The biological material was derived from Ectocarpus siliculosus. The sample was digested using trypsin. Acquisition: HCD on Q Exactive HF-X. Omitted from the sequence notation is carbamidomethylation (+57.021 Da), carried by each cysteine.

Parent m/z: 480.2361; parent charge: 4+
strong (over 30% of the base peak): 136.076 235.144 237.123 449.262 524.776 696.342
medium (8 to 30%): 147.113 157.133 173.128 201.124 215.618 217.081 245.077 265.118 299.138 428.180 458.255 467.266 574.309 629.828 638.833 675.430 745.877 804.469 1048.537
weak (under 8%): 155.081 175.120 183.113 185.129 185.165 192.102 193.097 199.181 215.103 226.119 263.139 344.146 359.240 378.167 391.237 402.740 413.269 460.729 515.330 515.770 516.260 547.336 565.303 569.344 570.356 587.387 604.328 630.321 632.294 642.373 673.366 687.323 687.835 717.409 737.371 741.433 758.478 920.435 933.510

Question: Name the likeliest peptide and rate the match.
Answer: TYYVDEVDEEKRPFK
Confidence: high, 99%

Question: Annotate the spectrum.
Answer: 147.11 y1+, 391.24 y3+, 547.34 y4+, 183.11 y4+++, 675.43 y5+, 804.47 y6+, 402.74 y6++, 933.51 y7+, 467.27 y7++, 1048.54 y8+, 524.78 y8++, 574.31 y9++, 638.83 y10++, 696.34 y11++, 745.88 y12++, 265.12 b2+, 428.18 b3+, 458.26 y7-H2O++, 515.77 y8-H2O++, 516.26 y8-NH3++, 565.30 y9-H2O++, 629.83 y10-H2O++, 630.32 y10-NH3++, 687.84 y11-NH3++, 737.37 y12-NH3++, 237.12 a2+, 215.10 int. VD, 217.08 int. DE-CO, 235.14 int. YV-CO, 245.08 int. DE, 263.14 int. YV, 344.15 int. VDE, 378.17 int. YVD, 136.08 Imm-Y

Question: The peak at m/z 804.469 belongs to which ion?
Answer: The peak at m/z 804.469 is assigned to y6+, which represents the last 6 residues (EKRPFK), charge 1+.

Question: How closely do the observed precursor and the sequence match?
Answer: The mass error is -0.2 ppm, as the calculated m/z is 480.2362.